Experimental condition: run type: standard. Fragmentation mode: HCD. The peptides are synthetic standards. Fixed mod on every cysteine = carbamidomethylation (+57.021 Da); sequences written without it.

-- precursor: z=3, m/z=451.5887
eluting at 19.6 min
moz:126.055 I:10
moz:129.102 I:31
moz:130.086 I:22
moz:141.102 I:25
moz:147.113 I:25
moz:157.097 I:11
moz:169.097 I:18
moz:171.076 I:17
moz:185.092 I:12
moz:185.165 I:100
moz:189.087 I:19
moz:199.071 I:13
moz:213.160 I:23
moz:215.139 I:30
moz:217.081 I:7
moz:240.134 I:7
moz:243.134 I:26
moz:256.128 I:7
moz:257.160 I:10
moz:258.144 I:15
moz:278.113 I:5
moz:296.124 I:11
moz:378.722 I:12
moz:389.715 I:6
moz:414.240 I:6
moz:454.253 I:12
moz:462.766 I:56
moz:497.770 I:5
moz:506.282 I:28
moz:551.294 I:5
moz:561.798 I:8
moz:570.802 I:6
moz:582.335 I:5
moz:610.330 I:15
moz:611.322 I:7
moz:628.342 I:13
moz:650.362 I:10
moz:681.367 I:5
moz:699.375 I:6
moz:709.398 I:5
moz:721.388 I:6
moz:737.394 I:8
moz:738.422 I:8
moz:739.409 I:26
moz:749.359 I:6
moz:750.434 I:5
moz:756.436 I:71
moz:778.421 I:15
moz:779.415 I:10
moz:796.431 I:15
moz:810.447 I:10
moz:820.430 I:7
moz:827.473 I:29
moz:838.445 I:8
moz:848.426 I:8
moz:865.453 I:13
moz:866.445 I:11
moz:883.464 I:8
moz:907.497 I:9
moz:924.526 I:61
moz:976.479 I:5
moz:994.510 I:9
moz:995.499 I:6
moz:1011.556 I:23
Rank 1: VLESPAPREVQK (99%)
Chemical formula: C59H101N17O19; Theoretical neutral mass: 1351.7460 Da; Share of listed intensity explained: 77%; Bond coverage: 6 of 11; Order taken from the database: V1-L2, P7-Q11
Assigned peaks: [(147.113, "y1"), (756.436, "y6"), (378.722, "y6(2+)"), (827.473, "y7"), (414.240, "y7(2+)"), (924.526, "y8"), (462.766, "y8(2+)"), (1011.556, "y9"), (506.282, "y9(2+)"), (570.802, "y10(2+)"), (213.160, "b2"), (129.102, "y1-H2O"), (130.086, "y1-NH3"), (257.160, "y2-H2O"), (258.144, "y2-NH3"), (738.422, "y6-H2O"), (739.409, "y6-NH3"), (810.447, "y7-NH3"), (907.497, "y8-NH3"), (454.253, "y8-NH3(2+)"), (497.770, "y9-NH3(2+)"), (561.798, "y10-H2O(2+)"), (185.165, "a2"), (141.102, "internal PA-CO"), (157.097, "internal SP-CO"), (169.097, "internal PA"), (185.092, "internal SP"), (189.087, "internal ES-CO"), (199.071, "internal ES-H2O"), (215.139, "internal LE-CO"), (217.081, "internal ES"), (243.134, "internal LE"), (256.128, "internal SPA"), (551.294, "internal PAPRE"), (610.330, "internal PREVQ"), (650.362, "internal PAPREV")]